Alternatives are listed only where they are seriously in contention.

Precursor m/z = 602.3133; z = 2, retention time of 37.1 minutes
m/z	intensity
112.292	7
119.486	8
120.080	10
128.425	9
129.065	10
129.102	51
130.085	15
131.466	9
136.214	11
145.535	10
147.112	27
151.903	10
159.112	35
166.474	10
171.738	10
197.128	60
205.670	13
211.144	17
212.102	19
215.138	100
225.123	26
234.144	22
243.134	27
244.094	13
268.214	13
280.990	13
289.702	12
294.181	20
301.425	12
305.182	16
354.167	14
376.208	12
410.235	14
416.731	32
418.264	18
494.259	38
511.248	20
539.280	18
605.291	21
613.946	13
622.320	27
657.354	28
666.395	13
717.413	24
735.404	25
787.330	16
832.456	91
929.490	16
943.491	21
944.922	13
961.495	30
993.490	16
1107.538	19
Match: EIEPLQAEFK
Confidence: almost certain
PTMs: none
Molecular formula: C55H86N12O18
Calculated monoisotopic mass: 1202.6183 Da
Intensity explained: 53%
Protein: 8-amino-7-oxononanoate synthase (Fjoh_1863, A5FIS2)
Residues whose order the peaks leave open: E1-I2, A7-E8
Peak annotations: y_1 at 147.112, y_2 at 294.181, y_4 at 494.259, y_5 at 622.320, y_6 at 735.404, y_7 at 832.456, y_7^2 at 416.731, y_8 at 961.495, b_2 at 243.134, y_1-18 at 129.102, y_1-17 at 130.085, y_5-17 at 605.291, y_8-18 at 943.491, b_2-18 at 225.123, b_3-18 at 354.167, a_2 at 215.138, internal-PL at 211.144, internal-PLQAE at 539.280, imm(F) at 120.080

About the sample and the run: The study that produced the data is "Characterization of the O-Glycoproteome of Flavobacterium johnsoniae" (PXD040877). The sample under study is from Flavobacterium johnsoniae UW101. Recorded for this sample: strain: UW101; extract: SDS-PAGE gel bands, trypsin digest. The digestion used trypsin. Recorded on Orbitrap Fusion Lumos.